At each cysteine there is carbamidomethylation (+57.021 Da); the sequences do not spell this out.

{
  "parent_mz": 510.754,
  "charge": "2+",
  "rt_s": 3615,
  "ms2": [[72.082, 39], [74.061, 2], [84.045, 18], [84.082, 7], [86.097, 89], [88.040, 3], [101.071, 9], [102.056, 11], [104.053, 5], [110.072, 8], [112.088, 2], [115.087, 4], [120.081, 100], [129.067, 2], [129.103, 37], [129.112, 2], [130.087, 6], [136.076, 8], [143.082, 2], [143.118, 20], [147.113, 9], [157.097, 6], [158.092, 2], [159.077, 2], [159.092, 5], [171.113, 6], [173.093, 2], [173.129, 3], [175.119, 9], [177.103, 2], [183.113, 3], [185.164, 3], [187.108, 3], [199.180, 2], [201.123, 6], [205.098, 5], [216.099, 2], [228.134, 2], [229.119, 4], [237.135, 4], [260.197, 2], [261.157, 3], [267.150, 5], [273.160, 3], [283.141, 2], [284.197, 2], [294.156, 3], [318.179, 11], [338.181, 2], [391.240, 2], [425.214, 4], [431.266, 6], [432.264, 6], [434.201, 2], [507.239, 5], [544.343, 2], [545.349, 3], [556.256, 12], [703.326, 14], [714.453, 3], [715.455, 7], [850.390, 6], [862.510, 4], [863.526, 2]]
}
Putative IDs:
1. GLFFMSYR, 0.99
Modified residues: none | Calculated monoisotopic mass: 1019.4899 Da | Intensity explained: 52% | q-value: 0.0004
Marked peaks:
m/z 120.081: immonium F
m/z 86.097: immonium L/I
m/z 143.118: a2
m/z 703.326: y5
m/z 556.256: y4
m/z 318.179: b3
m/z 175.119: y1
m/z 136.076: immonium Y
m/z 850.390: y6
m/z 171.113: b2
m/z 104.053: immonium M
m/z 425.214: y3
m/z 158.092: y1-NH3
m/z 112.088: immonium R-NH3
m/z 338.181: y2
m/z 129.112: immonium R

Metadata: Digestion: trypsin. Fragment ions were generated by HCD.